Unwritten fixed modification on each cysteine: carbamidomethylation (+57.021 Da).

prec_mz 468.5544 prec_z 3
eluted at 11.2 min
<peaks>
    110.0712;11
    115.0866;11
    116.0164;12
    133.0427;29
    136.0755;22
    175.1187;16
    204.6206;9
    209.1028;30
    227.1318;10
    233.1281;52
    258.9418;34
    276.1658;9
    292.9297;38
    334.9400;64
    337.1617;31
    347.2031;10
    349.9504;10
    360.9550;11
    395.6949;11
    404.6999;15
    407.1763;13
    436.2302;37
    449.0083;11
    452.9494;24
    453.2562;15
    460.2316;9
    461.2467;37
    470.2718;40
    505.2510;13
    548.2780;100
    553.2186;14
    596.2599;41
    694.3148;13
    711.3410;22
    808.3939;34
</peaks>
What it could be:
#1 AHQVCPYSNATR (very strong)
Calculated monoisotopic mass: 1402.6412 Da; Matched intensity: 55%; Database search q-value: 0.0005; Order taken from the database: A1-H2
Peaks accounted for:
* 548.28 = y_5
* 596.26 = b_5
* 461.25 = y_4
* 436.23 = b_4
* 808.39 = y_7
* 337.16 = b_3
* 209.10 = b_2
* 133.04 = immonium C(cam)
* 136.08 = immonium Y
* 711.34 = y_6
* 175.12 = y_1
* 404.70 = y_7 2+
* 694.31 = y_6-NH3
* 395.69 = y_7-H2O 2+
* 110.07 = immonium H
* 347.20 = y_3
* 276.17 = y_2

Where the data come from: Metaproteomic analysis of biological traces recovered from historical garments to identify proteins from humans, microbes and other organisms. Thirteen textile samples were analysed. Sample details: material: biological traces on historical clothing; extract: SDS-PAGE single band, trypsin digest. Digestion: trypsin. The instrument in this experiment was Orbitrap Astral.